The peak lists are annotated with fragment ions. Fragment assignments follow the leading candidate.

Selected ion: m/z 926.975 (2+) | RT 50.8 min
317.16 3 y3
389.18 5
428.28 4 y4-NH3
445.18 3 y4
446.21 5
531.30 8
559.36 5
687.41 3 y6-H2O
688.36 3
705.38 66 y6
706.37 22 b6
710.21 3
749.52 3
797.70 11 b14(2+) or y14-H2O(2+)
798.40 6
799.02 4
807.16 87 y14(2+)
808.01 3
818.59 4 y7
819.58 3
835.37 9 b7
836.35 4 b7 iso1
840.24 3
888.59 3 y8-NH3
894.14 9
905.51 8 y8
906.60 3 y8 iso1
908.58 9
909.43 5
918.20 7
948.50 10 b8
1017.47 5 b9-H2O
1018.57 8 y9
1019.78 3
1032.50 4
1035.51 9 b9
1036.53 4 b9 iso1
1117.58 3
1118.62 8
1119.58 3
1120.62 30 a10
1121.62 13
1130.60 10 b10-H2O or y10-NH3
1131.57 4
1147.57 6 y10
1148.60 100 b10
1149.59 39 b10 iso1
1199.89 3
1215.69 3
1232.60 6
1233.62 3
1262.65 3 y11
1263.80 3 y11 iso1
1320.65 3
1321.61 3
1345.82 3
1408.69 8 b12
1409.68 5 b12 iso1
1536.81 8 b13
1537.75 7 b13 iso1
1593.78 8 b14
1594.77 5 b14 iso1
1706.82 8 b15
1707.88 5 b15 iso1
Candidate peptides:
1) [Gln->pyro-Glu]-QEPPRDEISIPYQGIK (confidence 0.99)
Formula: C83H129N21O27; Calculated mass: 1851.9367 Da; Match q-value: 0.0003; Measured neutral mass: 1851.935 Da; Residues the ladder does not order: Q1-E2, P3-R5, P11-Y12

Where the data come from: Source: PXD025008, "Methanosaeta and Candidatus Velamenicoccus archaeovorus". Recorded for this sample: run type: fraction series; organism: Methanosaeta and Candidatus Velamenicoccus archaeovorus (enrichment culture); material: cells; medium: methanogenic medium with limonene as carbon source; extract: 10 000 S pellet (10kS cells); fraction: gel slice 10. Digestion: trypsin. Acquisition details: instrument LTQ Orbitrap Velos, fragmentation CID. Fragments were measured at unit resolution, so match them within 0.5 m/z.